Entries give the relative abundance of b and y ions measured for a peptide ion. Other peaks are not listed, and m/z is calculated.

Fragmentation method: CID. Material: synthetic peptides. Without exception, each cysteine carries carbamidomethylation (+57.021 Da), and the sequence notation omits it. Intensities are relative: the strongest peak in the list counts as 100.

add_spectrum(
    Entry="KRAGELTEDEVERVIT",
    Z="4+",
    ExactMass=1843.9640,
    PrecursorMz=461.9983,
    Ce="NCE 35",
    peakList={
    538.281: (100, "b14+++"),
    565.278: (57, "b10++"),
    453.225: (35, "b12+++"),
    617.362: (28, "y5"),
    806.918: (21, "b14++"),
    410.210: (17, "b11+++"),
    358.719: (12, "y6++"),
    614.812: (11, "b11++"),
    505.258: (8, "b13+++"),
    443.243: (7, "b8++"),
    500.757: (7, "b9++"),
    377.188: (7, "b10+++"),
    488.319: (4, "y4"),
    716.430: (4, "y6"),
    233.150: (3, "y2"),
    309.184: (2, "y5++"),
    378.722: (1, "b7++"),
    572.964: (1, "y15+++"),
    356.240: (1, "b3"),
    679.333: (1, "b12++"),
    334.173: (1, "b9+++"),
    332.218: (1, "y3"),
    328.198: (1, "b6++"),
    757.384: (1, "b13++"),
    285.203: (1, "b2"),
    655.389: (1, "b6"),
    413.262: (1, "b4"),
    295.831: (1, "b8+++"),
    542.305: (1, "b5"),
    845.473: (1, "y7"),
    271.656: (1, "b5++"),
    143.105: (1, "b2++"),
    219.134: (1, "b6+++"),
    252.817: (1, "b7+++"),
    960.500: (1, "y8"),
    756.436: (1, "b7"),
    207.135: (1, "b4++")
}
)

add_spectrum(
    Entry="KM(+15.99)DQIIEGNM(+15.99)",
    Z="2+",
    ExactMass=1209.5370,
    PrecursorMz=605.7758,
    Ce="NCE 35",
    peakList={
    745.391: (100, "b6"),
    579.244: (83, "y5"),
    874.434: (59, "b7"),
    523.253: (47, "b9++"),
    466.160: (45, "y4"),
    466.231: (45, "b8++"),
    632.307: (38, "b5"),
    1045.498: (34, "b9"),
    337.118: (18, "y3"),
    519.223: (13, "b4"),
    692.328: (13, "y6"),
    1082.449: (10, "y9"),
    931.455: (9, "b8"),
    391.165: (6, "b3"),
    280.096: (6, "y2"),
    276.138: (4, "b2"),
    935.414: (3, "y8"),
    820.387: (3, "y7"),
    373.199: (2, "b6++"),
    437.721: (1, "b7++")
}
)

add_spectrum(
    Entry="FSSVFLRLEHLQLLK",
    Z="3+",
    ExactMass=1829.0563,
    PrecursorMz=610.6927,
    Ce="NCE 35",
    peakList={
    798.485: (100, "y13++"),
    842.001: (49, "y14++"),
    842.483: (49, "b14++"),
    705.435: (38, "y11++"),
    754.969: (20, "y12++"),
    631.901: (10, "y10++"),
    785.941: (8, "b13++"),
    751.482: (5, "y6"),
    575.359: (5, "y9++"),
    235.108: (5, "b2"),
    729.399: (4, "b12++"),
    376.245: (3, "y6++"),
    497.308: (3, "y8++"),
    501.340: (3, "y4"),
    665.369: (3, "b11++"),
    880.525: (2, "y7"),
    568.277: (2, "b5"),
    1079.588: (1, "b9"),
    993.609: (1, "y8"),
    373.281: (1, "y3"),
    322.140: (1, "b3"),
    419.235: (1, "b7++"),
    260.197: (1, "y2"),
    421.208: (1, "b4"),
    950.546: (1, "b8"),
    251.173: (1, "y4++"),
    540.298: (1, "b9++"),
    440.766: (1, "y7++"),
    614.424: (1, "y5"),
    187.144: (1, "y3++"),
    1329.731: (1, "b11"),
    1216.647: (1, "b10"),
    1149.710: (1, "y9")
}
)

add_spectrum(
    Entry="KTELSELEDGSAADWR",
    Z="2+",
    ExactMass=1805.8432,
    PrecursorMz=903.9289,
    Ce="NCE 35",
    peakList={
    361.198: (100, "y2"),
    1446.659: (99, "b14"),
    762.353: (79, "y7"),
    1045.505: (58, "b9"),
    877.380: (47, "y8"),
    1119.506: (35, "y10"),
    1006.422: (35, "y9"),
    1335.581: (28, "y12"),
    1189.558: (28, "b11"),
    688.351: (21, "b6"),
    1448.665: (19, "y13"),
    801.435: (18, "b7"),
    1248.549: (17, "y11"),
    930.478: (14, "b8"),
    1331.633: (13, "b13"),
    559.309: (10, "b5"),
    1678.755: (9, "y15"),
    1577.708: (9, "y14"),
    705.331: (8, "y6"),
    618.299: (8, "y5"),
    476.225: (7, "y3"),
    1260.595: (6, "b12"),
    547.262: (6, "y4"),
    1102.526: (6, "b10"),
    472.277: (5, "b4"),
    789.358: (5, "y14++"),
    1632.739: (5, "b15"),
    560.257: (4, "y10++"),
    816.873: (3, "b15++"),
    724.836: (3, "y13++"),
    666.320: (3, "b13++"),
    359.193: (2, "b3"),
    668.294: (2, "y12++"),
    439.194: (1, "y8++"),
    523.256: (1, "b9++"),
    595.283: (1, "b11++"),
    551.767: (1, "b10++")
}
)

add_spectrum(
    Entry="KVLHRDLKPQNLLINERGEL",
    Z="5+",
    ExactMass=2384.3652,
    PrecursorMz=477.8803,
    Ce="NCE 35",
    peakList={
    359.180: (100, "y6++"),
    717.353: (99, "y6"),
    595.028: (77, "b15+++"),
    481.625: (55, "b12+++"),
    603.310: (46, "y5"),
    415.722: (24, "y7++"),
    341.255: (19, "b3"),
    519.319: (14, "b13+++"),
    778.475: (12, "b13++"),
    318.166: (9, "y3"),
    682.380: (9, "y17+++"),
    431.767: (8, "b7++"),
    228.171: (7, "b2"),
    443.930: (6, "b11+++"),
    830.437: (5, "y7"),
    302.158: (4, "y5++"),
    721.933: (4, "b12++"),
    608.370: (4, "b10++"),
    472.264: (3, "y8++"),
    584.660: (3, "y15+++"),
    636.694: (3, "y16+++"),
    557.014: (3, "b14+++"),
    261.145: (3, "y2"),
    375.224: (3, "b6++"),
    546.318: (2, "y14+++"),
    474.267: (2, "y4"),
    749.442: (2, "b6"),
    528.806: (2, "y9++"),
    638.042: (2, "b16+++"),
    544.340: (2, "b9++"),
    495.814: (1, "b8++"),
    753.097: (1, "y19+++"),
    634.415: (1, "b5"),
    363.229: (1, "b9+++"),
    752.097: (1, "b19+++"),
    720.075: (1, "y18+++"),
    698.383: (1, "y12++"),
    212.143: (1, "b5+++"),
    171.131: (1, "b3++"),
    288.180: (1, "b7+++"),
    690.076: (1, "b17+++"),
    1023.066: (1, "y17++"),
    876.486: (1, "y15++"),
    1056.605: (1, "y9")
}
)

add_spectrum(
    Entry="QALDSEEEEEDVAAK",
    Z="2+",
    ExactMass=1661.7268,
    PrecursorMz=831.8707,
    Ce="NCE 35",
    peakList={
    1019.453: (100, "y9"),
    1235.527: (76, "y11"),
    890.410: (66, "y8"),
    761.368: (60, "y7"),
    1350.554: (54, "y12"),
    1148.495: (50, "y10"),
    632.325: (36, "y6"),
    1463.638: (35, "y13"),
    503.282: (27, "y5"),
    732.323: (26, "y13++"),
    289.187: (25, "y3"),
    388.255: (21, "y4"),
    1374.554: (17, "b12"),
    773.331: (10, "b7"),
    1275.486: (10, "b11"),
    675.781: (9, "y12++"),
    902.374: (9, "b8"),
    313.187: (9, "b3"),
    1160.459: (9, "b10"),
    644.289: (8, "b6"),
    428.214: (7, "b4"),
    1516.629: (7, "b14"),
    1445.591: (7, "b13"),
    1031.416: (5, "b9"),
    1534.676: (3, "y14"),
    515.246: (3, "b5"),
    618.267: (1, "y11++"),
    381.187: (1, "y7++"),
    574.751: (1, "y10++"),
    767.841: (1, "y14++"),
    510.230: (1, "y9++")
}
)